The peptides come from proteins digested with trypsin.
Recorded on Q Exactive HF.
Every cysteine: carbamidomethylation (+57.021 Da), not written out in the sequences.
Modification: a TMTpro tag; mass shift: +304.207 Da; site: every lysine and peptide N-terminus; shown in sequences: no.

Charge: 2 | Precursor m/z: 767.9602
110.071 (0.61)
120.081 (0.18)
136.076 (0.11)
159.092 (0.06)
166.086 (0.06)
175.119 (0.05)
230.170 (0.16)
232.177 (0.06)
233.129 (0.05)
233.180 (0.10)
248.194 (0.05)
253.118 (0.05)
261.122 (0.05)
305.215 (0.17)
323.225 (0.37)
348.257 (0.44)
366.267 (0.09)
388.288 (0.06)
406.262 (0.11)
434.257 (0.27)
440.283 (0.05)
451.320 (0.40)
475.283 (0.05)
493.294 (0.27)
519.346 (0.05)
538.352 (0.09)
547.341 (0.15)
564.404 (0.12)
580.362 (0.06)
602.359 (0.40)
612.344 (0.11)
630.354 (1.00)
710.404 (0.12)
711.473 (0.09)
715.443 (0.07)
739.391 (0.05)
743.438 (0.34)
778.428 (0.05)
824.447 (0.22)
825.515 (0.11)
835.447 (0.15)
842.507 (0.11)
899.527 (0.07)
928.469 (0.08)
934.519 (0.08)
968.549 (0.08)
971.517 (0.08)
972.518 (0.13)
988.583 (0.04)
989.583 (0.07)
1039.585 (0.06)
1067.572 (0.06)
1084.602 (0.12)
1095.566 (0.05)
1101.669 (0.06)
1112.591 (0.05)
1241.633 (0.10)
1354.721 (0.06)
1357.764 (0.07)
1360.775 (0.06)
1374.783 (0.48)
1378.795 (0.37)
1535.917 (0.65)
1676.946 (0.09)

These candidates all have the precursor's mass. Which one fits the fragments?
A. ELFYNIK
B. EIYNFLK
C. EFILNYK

Answer: B
Tally of matched b and y ions: 8 for A, 12 for B and 4 for C.

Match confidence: 99%
Peak annotations:
  120.081 imm(F)
  136.076 imm(Y)
  305.215 cleaved tag
  406.262 a1
  434.257 b1
  451.320 y1
  519.346 a2
  547.341 b2
  564.404 y2
  710.404 b3
  711.473 y3
  824.447 b4
  825.515 y4
  971.517 b5
  988.583 y5
  1067.572 b6-NH3
  1084.602 b6
  1101.669 y6